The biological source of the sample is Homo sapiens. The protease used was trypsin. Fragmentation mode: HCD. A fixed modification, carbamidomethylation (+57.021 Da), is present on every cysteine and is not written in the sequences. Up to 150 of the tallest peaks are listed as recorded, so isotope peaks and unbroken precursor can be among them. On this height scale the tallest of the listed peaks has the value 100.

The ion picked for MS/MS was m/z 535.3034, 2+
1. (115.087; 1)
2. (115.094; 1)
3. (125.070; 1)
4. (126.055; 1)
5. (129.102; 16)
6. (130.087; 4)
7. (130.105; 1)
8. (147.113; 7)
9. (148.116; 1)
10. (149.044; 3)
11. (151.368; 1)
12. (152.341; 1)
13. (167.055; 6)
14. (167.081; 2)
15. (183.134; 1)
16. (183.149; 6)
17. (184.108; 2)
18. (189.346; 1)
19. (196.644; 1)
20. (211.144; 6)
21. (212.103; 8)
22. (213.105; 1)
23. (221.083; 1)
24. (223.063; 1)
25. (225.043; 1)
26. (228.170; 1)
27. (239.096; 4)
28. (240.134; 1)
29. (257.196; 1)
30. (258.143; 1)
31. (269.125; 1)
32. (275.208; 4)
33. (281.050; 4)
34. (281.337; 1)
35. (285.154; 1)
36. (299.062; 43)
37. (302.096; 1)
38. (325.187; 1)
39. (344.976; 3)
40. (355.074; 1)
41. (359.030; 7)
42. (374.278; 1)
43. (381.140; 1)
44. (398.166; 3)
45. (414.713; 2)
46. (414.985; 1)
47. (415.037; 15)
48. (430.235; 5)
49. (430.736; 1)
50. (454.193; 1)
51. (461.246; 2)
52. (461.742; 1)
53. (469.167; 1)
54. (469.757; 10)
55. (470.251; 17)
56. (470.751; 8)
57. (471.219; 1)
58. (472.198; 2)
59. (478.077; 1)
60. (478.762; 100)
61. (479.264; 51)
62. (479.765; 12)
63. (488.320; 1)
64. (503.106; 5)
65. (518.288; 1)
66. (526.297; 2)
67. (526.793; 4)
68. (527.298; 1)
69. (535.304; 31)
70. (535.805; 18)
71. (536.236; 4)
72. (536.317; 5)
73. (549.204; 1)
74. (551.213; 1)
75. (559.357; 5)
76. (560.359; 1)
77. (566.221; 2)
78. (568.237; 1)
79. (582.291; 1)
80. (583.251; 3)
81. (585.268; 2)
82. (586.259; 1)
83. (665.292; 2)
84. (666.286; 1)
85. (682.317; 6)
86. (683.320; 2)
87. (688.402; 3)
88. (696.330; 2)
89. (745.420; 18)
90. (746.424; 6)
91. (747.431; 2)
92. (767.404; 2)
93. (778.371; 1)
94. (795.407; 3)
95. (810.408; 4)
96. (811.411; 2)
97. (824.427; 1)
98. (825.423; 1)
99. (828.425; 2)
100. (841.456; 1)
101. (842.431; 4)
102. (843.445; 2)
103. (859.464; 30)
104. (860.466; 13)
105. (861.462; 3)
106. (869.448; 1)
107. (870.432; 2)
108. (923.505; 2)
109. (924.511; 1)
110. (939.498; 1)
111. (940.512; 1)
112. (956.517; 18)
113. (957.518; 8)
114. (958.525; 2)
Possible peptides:
1. IPNGEANVKK, confident
Molecular formula: C46H80N14O15
Backbone bonds with an ion: 9 of 9
Source protein: Serine/threonine-protein kinase STK11 (STK11, Q15831)
Taxon: Homo sapiens
Precursor neutral mass: 1068.592 Da
Ion assignments:
478.762 → y9(2+)
479.264 → y9(2+) isotope
535.304 → prec(2+)
859.464 → y8
956.517 → y9
745.420 → y7
535.805 → prec(2+) isotope
470.251 → y9-17(2+)
129.102 → y1-18
860.466 → y8 isotope
479.765 → y9(2+) 2nd isotope
469.757 → y9-18(2+)
957.518 → y9 isotope
212.103 → internal PN
470.751 → y9-17(2+) isotope
147.113 → y1
183.149 → a2
211.144 → b2
746.424 → y7 isotope
559.357 → y5
430.235 → y8(2+)
130.087 → y1-17
275.208 → y2
526.793 → prec-17(2+)
842.431 → y8-17
861.462 → y8 2nd isotope
398.166 → internal PNGE
795.407 → b8
688.402 → y6
583.251 → internal PNGEAN
696.330 → b7
526.297 → prec-18(2+)
747.431 → y7 2nd isotope
958.525 → y9 2nd isotope
184.108 → internal PN-28
767.404 → a8
488.320 → y4
841.456 → y8-18
560.359 → y5 isotope
430.736 → y8(2+) isotope
325.187 → b3
939.498 → y9-17
374.278 → y3
257.196 → y2-18
527.298 → prec-17(2+) isotope
269.125 → internal PNG
778.371 → b8-17
228.170 → internal VK
285.154 → internal ANV
582.291 → b6
130.105 → y1-18 isotope
213.105 → internal PN isotope
148.116 → y1 isotope